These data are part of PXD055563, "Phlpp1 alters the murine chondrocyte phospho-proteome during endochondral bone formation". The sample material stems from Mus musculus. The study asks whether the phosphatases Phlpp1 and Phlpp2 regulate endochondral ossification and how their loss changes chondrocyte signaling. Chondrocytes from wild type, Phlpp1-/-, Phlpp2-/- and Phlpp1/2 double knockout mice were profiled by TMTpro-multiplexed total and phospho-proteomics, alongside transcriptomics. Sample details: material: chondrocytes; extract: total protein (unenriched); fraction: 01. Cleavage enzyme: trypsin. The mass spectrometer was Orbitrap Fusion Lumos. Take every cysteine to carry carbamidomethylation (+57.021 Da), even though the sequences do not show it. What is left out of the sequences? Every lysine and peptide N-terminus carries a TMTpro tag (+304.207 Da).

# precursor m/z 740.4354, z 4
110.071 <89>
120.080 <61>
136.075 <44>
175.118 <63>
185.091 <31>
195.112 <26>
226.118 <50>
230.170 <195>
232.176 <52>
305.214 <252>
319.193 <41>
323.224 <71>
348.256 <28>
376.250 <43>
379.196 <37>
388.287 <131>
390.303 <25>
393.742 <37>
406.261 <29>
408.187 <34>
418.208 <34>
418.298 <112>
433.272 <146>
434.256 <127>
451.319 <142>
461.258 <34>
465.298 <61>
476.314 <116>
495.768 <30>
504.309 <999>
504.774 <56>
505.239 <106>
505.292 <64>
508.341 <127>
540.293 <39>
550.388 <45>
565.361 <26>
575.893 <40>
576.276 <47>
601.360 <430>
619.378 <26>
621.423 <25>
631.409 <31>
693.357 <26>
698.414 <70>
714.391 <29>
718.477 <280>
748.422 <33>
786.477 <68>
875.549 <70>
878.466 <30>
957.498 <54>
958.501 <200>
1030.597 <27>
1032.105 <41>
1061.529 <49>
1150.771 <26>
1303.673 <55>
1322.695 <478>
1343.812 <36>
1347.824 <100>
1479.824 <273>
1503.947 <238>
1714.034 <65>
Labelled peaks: 451.319 [y1], 508.341 [y2], 621.423 [y3], 718.477 [y4], 1150.771 [y5], 575.893 [y5++], 1503.947 [y8], 376.250 [b1], 433.272 [b2], 504.309 [b3], 601.360 [b4], 698.414 [b5], 631.409 [y6-NH3++], 1030.597 [y15-NH3++], 348.256 [a1], 476.314 [a3], 185.091 [internal PS], 195.112 [internal PP], 226.118 [internal PQ], 379.196 [internal PPPS], 786.477 [internal PQQK], 305.214 [cleaved tag]
Likeliest peptide: AGAPPPSGSAVSTAPQQKPIGK
Confidence in the match: 99%
Modifications: only the fixed ones
Molecular formula: C113[13C]21H223N29[15N]6O38
Monoisotopic mass: 2957.7120 Da
Precursor mass error: +0.2 ppm
Explained intensity: 50%
Bonds covered: 11 of 21
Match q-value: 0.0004
From protein: SRSF protein kinase 2 (Srpk2, O54781)
Protein's organism: Mus musculus